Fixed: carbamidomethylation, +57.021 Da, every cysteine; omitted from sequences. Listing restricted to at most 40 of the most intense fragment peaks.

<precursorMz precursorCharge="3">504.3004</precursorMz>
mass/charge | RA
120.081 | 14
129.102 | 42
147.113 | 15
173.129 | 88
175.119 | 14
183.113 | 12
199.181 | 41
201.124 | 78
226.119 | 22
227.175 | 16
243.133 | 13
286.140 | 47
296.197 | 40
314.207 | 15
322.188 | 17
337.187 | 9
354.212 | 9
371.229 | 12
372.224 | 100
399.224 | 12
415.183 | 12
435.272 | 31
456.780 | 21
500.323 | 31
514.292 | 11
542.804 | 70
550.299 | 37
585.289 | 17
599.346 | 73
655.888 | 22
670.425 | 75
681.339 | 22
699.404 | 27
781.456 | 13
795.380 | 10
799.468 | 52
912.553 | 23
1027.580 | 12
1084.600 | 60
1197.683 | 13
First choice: LSLLGDLEGLKPQK (very high)
Modified residues: none
Formula: C68H119N17O21
Calculated mass: 1509.8766 Da
Precursor error: +1.8 ppm
Matched intensity: 86%
Assigned peaks:
129.10 y1-H2O
147.11 y1
173.13 a2
183.11 b2-H2O
199.18 LL-CO internal
201.12 b2
226.12 PQ internal
227.18 LL internal
243.13 LE internal
286.14 LGD internal
296.20 b3-H2O
314.21 b3
354.21 y3-H2O
371.23 SLLG internal
372.22 y3
399.22 LLGD internal
415.18 GDLE internal
456.78 y8²⁺
500.32 y4
514.29 y9²⁺
542.80 y10²⁺
599.35 b6
655.89 y12²⁺
670.43 y6
699.40 y13²⁺
781.46 y7-H2O
799.47 y7
912.55 y8
1027.58 y9
1084.60 y10
1197.68 y11

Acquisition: This one is from Homo sapiens. MS/MS fragmentation: HCD.